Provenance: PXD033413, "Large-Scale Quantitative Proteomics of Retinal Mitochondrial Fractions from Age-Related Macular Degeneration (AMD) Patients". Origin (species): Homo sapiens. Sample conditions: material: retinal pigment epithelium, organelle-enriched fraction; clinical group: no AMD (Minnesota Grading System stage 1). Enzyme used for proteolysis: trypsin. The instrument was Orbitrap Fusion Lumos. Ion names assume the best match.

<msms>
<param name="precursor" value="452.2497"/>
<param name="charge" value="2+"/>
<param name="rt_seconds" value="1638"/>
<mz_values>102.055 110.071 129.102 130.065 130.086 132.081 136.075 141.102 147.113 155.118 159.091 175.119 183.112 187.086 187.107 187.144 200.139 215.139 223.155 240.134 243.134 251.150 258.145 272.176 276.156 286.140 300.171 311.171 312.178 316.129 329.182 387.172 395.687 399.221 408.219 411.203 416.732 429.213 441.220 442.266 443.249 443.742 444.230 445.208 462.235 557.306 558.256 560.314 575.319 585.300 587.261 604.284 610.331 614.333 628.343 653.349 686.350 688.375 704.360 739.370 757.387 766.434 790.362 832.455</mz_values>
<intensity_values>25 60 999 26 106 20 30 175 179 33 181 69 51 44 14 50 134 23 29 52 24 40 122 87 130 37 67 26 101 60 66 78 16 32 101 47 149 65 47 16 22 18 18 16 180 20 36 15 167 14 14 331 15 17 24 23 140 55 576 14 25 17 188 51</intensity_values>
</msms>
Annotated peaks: y1 (147.113), y2 (276.156), y3 (462.235), y4 (575.319), y5 (704.360), y6 (832.455), y6^2+ (416.732), b2 (200.139), b3 (329.182), b4 (442.266), b5 (628.343), b6 (757.387), y1-H2O (129.102), y1-NH3 (130.086), y2-H2O (258.145), y3-NH3 (445.208), y4-H2O (557.306), y5-H2O (686.350), y6-NH3^2+ (408.219), b2-NH3 (183.112), b3-H2O (311.171), b5-H2O (610.331), b6-H2O (739.370), precursor-H2O^2+ (443.249), precursor-NH3^2+ (443.742), int(EL-CO) (215.139), int(EL) (243.134), int(LW-CO) (272.176), int(LW) (300.171), int(WE) (316.129), int(ELW-H2O) (411.203), int(ELW) (429.213), int(ELWE) (558.256), imm E (102.055), imm W (159.091)
Rank 1: AKELWEK
Posterior probability: 0.99
Competing matches: none found
Mods: none; Precursor mass error: -1.5 ppm; Intensity explained: 71%; Cleavages seen: 6 of 6; Taxon: Homo sapiens; Order taken from the database: none